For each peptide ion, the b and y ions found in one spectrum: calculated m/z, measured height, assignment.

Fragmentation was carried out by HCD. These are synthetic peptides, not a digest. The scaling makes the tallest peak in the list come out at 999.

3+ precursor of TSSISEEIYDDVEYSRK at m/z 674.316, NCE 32
147.1128: 140 [y1]
189.0870: 639 [b2]
276.1190: 140 [b3]
277.1583: 70 [y4++]
303.2139: 70 [y2]
341.6796: 20 [y5++]
389.2031: 40 [b4]
390.2459: 200 [y3]
391.2138: 60 [y6++]
448.7273: 70 [y7++]
476.2351: 20 [b5]
506.2407: 80 [y8++]
553.3093: 460 [y4]
587.7724: 290 [y9++]
605.2777: 30 [b6]
644.3144: 260 [y10++]
682.3519: 589 [y5]
708.8357: 250 [y11++]
734.3203: 40 [b7]
773.3570: 200 [y12++]
781.4203: 360 [y6]
816.8730: 989 [y13++]
873.4150: 140 [y14++]
896.4472: 549 [y7]
916.9311: 350 [y15++]
960.4471: 80 [y16++]
1011.4742: 609 [y8]
1174.5375: 999 [y9]
1287.6216: 270 [y10]
1416.6642: 110 [y11]
1545.7068: 40 [y12]
1632.7388: 80 [y13]

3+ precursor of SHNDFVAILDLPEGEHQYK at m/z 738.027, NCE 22
147.1128: 65 [y1]
225.0982: 326 [b2]
310.1761: 43 [y2]
339.1411: 22 [b3]
381.1825: 22 [y6++]
386.1747: 65 [b7++]
438.2347: 43 [y3]
442.7167: 304 [b8++]
454.1681: 43 [b4]
494.2302: 630 [y8++]
499.2587: 152 [b9++]
550.7722: 304 [y9++]
556.7722: 326 [b10++]
575.2936: 43 [y4]
601.2365: 65 [b5]
608.2856: 65 [y10++]
613.3142: 87 [b11++]
664.8277: 65 [y11++]
700.3049: 130 [b6]
721.3698: 109 [y12++]
726.3619: 130 [b13++]
756.8883: 43 [y13++]
761.3577: 87 [y6]
771.3420: 304 [b7]
806.4225: 65 [y14++]
819.3939: 22 [b15++]
879.9567: 65 [y15++]
884.4261: 304 [b8]
887.9234: 43 [b16++]
890.4003: 65 [y7]
937.4702: 43 [y16++]
951.9527: 43 [b17++]
987.4531: 999 [y8]
994.4916: 348 [y17++]
997.5101: 43 [b9]
1033.4844: 65 [b18++]
1100.5371: 87 [y9]
1112.5371: 369 [b10]
1215.5641: 174 [y10]
1225.6212: 152 [b11]
1328.6481: 65 [y11]

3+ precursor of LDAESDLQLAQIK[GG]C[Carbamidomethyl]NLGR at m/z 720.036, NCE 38
175.1190: 380 [y1]
229.1183: 999 [b2]
232.1404: 190 [y2]
300.1554: 210 [b3]
345.2245: 80 [y3]
429.1980: 60 [b4]
459.2674: 200 [y4]
487.7636: 60 [y7++]
516.2300: 90 [b5]
619.2980: 509 [y5]
631.2570: 130 [b6]
861.4360: 729 [y6]
872.3996: 110 [b8]
974.5200: 509 [y7]
1102.5786: 639 [y8]
1173.6157: 949 [y9]
1286.6997: 589 [y10]
1414.7583: 190 [y11]

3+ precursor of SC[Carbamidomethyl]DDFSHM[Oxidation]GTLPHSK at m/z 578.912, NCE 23
234.1448: 30 [y2]
248.0699: 270 [b2]
363.0969: 40 [b3]
425.1452: 10 [b7++]
443.7262: 20 [y8++]
468.2565: 80 [y4]
478.1238: 40 [b4]
498.6629: 20 [b8++]
512.2557: 40 [y9++]
555.7717: 80 [y10++]
581.3406: 20 [y5]
629.3058: 90 [y11++]
686.8193: 140 [y12++]
739.4097: 40 [y7]
744.3328: 999 [y13++]
751.2953: 20 [b13++]
824.3481: 60 [y14++]
886.4451: 30 [y8]

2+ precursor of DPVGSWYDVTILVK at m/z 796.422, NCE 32
147.1128: 200 [y1]
213.0870: 809 [b2]
246.1812: 190 [y2]
312.1554: 420 [b3]
359.2653: 260 [y3]
369.1768: 320 [b4]
456.2089: 200 [b5]
472.3493: 150 [y4]
573.3970: 230 [y5]
642.2882: 80 [b6]
672.4655: 170 [y6]
738.9085: 70 [y13++]
787.4924: 260 [y7]
805.3515: 130 [b7]
920.3785: 60 [b8]
950.5557: 500 [y8]
1019.4469: 60 [b9]
1120.4945: 50 [b10]
1136.6350: 340 [y9]
1223.6670: 260 [y10]
1233.5786: 30 [b11]
1280.6885: 999 [y11]
1346.6627: 10 [b12]
1379.7570: 150 [y12]

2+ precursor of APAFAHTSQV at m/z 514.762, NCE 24
118.0863: 60 [y1]
169.0972: 240 [b2]
240.1343: 110 [b3]
246.1448: 80 [y2]
333.1768: 30 [y3]
387.2027: 50 [b4]
392.1928: 30 [b8++]
430.7167: 30 [y8++]
434.2245: 40 [y4]
456.2221: 490 [b9++]
458.2398: 20 [b5]
479.2431: 999 [y9++]
571.2834: 50 [y5]
595.2987: 50 [b6]
642.3206: 90 [y6]
696.3464: 40 [b7]
783.3784: 80 [b8]
789.3890: 130 [y7]
860.4261: 280 [y8]
911.4370: 90 [b9]
957.4789: 30 [y9]

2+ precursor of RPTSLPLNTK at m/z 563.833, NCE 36
147.1128: 240 [y1]
248.1605: 370 [y2]
254.1611: 20 [b2]
278.1661: 20 [b5++]
326.6925: 160 [b6++]
355.2088: 10 [b3]
362.2034: 170 [y3]
440.2560: 20 [b8++]
442.2408: 80 [b4]
475.2875: 20 [y4]
490.7798: 30 [b9++]
555.3250: 999 [b5]
572.3402: 130 [y5]
652.3777: 30 [b6]
765.4617: 430 [b7]
772.4564: 10 [y7]
879.5047: 330 [b8]
970.5568: 30 [y9]
980.5524: 50 [b9]

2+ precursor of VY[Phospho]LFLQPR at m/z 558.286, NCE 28
175.1190: 40 [y1]
272.1717: 370 [y2]
343.1053: 879 [b2]
400.2303: 290 [y3]
456.1894: 390 [b3]
513.3143: 360 [y4]
603.2578: 170 [b4]
660.3828: 619 [y5]
716.3419: 60 [b5]
773.4669: 999 [y6]
844.4005: 30 [b6]
1016.4965: 430 [y7]